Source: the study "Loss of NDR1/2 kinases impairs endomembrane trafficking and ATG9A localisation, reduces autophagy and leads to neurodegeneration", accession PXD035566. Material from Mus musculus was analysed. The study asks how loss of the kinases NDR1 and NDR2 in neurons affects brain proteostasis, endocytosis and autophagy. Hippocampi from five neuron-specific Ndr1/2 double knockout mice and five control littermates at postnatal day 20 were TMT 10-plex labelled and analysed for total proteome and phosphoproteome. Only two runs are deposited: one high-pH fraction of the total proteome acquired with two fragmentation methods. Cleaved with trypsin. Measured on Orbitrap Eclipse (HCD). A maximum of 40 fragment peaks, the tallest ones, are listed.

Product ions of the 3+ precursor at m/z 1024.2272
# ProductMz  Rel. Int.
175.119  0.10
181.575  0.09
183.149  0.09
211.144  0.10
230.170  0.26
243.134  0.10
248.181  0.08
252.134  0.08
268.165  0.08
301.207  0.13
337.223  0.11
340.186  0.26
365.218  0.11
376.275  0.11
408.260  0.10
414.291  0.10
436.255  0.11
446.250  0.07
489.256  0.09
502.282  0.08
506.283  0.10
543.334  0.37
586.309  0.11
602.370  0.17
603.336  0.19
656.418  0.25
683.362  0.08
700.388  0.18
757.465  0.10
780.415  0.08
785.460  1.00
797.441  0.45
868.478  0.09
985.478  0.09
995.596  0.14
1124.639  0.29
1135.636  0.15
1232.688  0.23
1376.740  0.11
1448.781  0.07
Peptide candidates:
* (tmt)-ALELEPLELEGSLAGSPPGLAPPPPPHR (secure)
Formula: C137[13C]4H225N34[15N]O41 | Calculated monoisotopic mass: 3069.6702 Da | Matched intensity: 86% | Protein's organism: Mus musculus | Measured neutral mass: 3069.660 Da | Residues whose order the peaks leave open: P6-L7, L9-A14, G15-S16, P18-L20, P25-H27
Peak annotations:
mz,ion
785.460,b5
797.441,y7
543.334,b3
1124.639,b8
230.170,intact tag
340.186,int(LEP)
656.418,b4
1232.688,y12
603.336,y5
700.388,y6
1135.636,y11
995.596,b7
301.207,b1
365.218,int(PPGL)
1376.740,y14
436.255,int(PPGLA)
586.309,y5-NH3
211.144,int(PL)
175.119,y1
243.134,int(LE)
757.465,a5
414.291,b2
506.283,y4
868.478,y8
489.256,y4-NH3
183.149,int(PL-CO)
683.362,y6-NH3
268.165,int(PGL)
252.134,int(PPG)
780.415,y7-NH3
1448.781,b27(2+)